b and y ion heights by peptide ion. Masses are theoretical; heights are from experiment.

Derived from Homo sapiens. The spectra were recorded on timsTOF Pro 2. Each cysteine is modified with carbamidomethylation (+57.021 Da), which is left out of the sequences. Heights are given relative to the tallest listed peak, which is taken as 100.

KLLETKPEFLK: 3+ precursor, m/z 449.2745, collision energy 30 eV
'381.231': 89 (y6++) / '407.265': 100 (y3) / '484.313': 68 (b4) / '536.308': 90 (y4) / '543.813': 78 (b9++) / '600.355': 76 (b10++) / '633.361': 79 (y5) / '713.456': 66 (b6)
'761.456': 65 (y6) / '862.503': 55 (y7) / '939.551': 48 (b8) / '991.546': 67 (y8) / '1086.619': 65 (b9)

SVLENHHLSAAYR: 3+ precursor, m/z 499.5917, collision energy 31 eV
'477.749': 71 (y8++) / '534.770': 7 (y9++) / '543.277': 7 (b5) / '599.292': 100 (y10++) / '655.834': 87 (y11++) / '680.373': 37 (y6) / '817.432': 41 (y7) / '954.490': 48 (y8)
'1197.576': 55 (y10)

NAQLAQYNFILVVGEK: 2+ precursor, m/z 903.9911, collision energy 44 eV
'314.146': 39 (b3) / '333.177': 39 (y3) / '427.230': 23 (b4) / '432.245': 42 (y4) / '498.267': 53 (b5) / '531.314': 27 (y5) / '626.326': 21 (b6) / '644.398': 29 (y6)
'757.482': 19 (y7) / '789.389': 52 (b7) / '903.432': 35 (b8) / '1018.593': 100 (y9) / '1181.656': 14 (y10) / '1380.752': 17 (y12) / '1493.836': 17 (y13)

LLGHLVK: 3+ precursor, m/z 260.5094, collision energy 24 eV
'246.181': 100 (y2) / '333.719': 65 (y6++) / '359.265': 60 (y3) / '421.256': 56 (b4) / '496.324': 65 (y4) / '553.346': 59 (y5)

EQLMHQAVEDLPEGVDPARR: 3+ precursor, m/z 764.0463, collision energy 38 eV
'250.159': 53 (y4++) / '258.108': 24 (b2) / '320.150': 5 (b5++) / '371.193': 46 (b3) / '385.717': 66 (y7++) / '419.697': 61 (b7++) / '498.765': 42 (y9++) / '499.310': 66 (y4)
'502.233': 23 (b4) / '555.307': 45 (y10++) / '614.337': 46 (y5) / '639.292': 38 (b5) / '677.341': 58 (y12++) / '726.876': 24 (y13++) / '762.394': 76 (y14++) / '767.350': 38 (b6)
'826.424': 55 (y15++) / '838.388': 17 (b7) / '894.953': 50 (y16++) / '899.469': 30 (y8) / '960.473': 45 (y17++) / '996.522': 22 (y9) / '1017.015': 100 (y18++) / '1058.510': 54 (b19++)
'1066.499': 10 (b9) / '1181.526': 18 (b10)

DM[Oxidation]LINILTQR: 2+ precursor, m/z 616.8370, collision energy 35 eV
'263.070': 38 (b2) / '376.154': 90 (b3) / '404.225': 37 (y3) / '517.309': 81 (y4) / '603.281': 23 (b5) / '630.393': 37 (y5) / '716.365': 47 (b6) / '744.436': 100 (y6)
'857.520': 57 (y7) / '930.496': 34 (b8) / '970.604': 30 (y8)

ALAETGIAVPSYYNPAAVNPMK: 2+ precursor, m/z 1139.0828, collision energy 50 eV
'375.206': 33 (y3) / '385.208': 21 (b4) / '486.256': 63 (b5) / '489.249': 57 (y4) / '543.277': 63 (b6) / '656.361': 54 (b7) / '659.354': 30 (y6) / '727.398': 90 (b8)
'730.392': 43 (y7) / '826.467': 100 (b9) / '827.444': 34 (y8) / '941.487': 40 (y9) / '1010.552': 16 (b11) / '1104.551': 32 (y10) / '1267.614': 24 (y11) / '1354.646': 4 (y12)
'1451.699': 59 (y13) / '1550.767': 25 (y14) / '1621.804': 15 (y15)

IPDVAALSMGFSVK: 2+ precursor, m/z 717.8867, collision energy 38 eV
'326.171': 28 (b3) / '333.213': 50 (y3) / '425.239': 44 (b4) / '480.282': 43 (y4) / '496.277': 30 (b5) / '537.303': 68 (y5) / '567.314': 50 (b6) / '668.344': 47 (y6)
'680.398': 59 (b7) / '755.376': 100 (y7) / '767.430': 35 (b8) / '868.460': 58 (y8) / '939.497': 59 (y9) / '955.492': 17 (b10) / '1010.534': 78 (y10) / '1109.602': 27 (y11)
'1224.629': 37 (y12) / '1288.661': 24 (b13) / '1321.682': 20 (y13)

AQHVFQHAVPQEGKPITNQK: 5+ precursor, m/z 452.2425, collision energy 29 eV
'337.162': 5 (b3) / '424.712': 41 (b7++) / '460.230': 100 (b8++) / '490.262': 37 (y4) / '603.346': 40 (y5) / '700.399': 48 (y6) / '711.357': 58 (b6) / '885.515': 40 (y8)
'1018.522': 12 (b9)